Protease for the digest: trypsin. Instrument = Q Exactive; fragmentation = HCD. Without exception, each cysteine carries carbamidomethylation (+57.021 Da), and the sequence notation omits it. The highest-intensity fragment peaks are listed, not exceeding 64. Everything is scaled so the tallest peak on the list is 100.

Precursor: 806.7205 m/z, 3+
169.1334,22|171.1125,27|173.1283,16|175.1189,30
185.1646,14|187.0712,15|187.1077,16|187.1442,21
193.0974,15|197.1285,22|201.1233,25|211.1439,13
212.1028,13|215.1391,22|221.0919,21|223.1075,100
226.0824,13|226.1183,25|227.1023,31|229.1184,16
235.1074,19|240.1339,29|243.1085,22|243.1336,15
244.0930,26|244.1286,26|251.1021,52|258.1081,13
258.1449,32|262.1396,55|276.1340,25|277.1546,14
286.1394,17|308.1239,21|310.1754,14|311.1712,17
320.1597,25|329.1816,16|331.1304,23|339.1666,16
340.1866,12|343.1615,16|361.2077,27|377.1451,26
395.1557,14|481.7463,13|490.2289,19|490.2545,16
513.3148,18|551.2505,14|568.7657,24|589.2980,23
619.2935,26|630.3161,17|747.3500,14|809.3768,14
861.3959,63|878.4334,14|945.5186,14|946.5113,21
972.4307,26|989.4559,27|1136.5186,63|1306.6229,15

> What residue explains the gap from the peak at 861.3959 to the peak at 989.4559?
That is a gap of 128.0600, so it matches glutamine (Q) (residue mass 128.0586).

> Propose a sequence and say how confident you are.
SYGSIVGYVADGIFQNQEEVDK [high]

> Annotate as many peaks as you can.
internal VA = 171.1125; internal SI-CO = 173.1283; internal AD = 187.0712; internal YG-CO = 193.0974; internal SI = 201.1233; internal YG = 221.0919; a2 = 223.1075; internal EV = 229.1184; internal GSI-H2O = 240.1339; internal QN = 243.1085; internal ADG = 244.0930; y2-H2O = 244.1286; b2 = 251.1021; internal QE = 258.1081; internal GSI = 258.1449; y2 = 262.1396; internal FQ = 276.1340; internal VAD = 286.1394; b3 = 308.1239; internal VGY = 320.1597; internal VADG = 343.1615; y3 = 361.2077; b4-H2O = 377.1451; b4 = 395.1557; b5-H2O = 490.2289; y4 = 490.2545; y9^2 = 568.7657; b6-H2O = 589.2980; y5 = 619.2935; y6 = 747.3500; b8-H2O = 809.3768; y7 = 861.3959; y8-NH3 = 972.4307; y8 = 989.4559; y9 = 1136.5186; y11 = 1306.6229

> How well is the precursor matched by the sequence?
The m/z should be 806.7202 in theory, so the error is +0.4 ppm.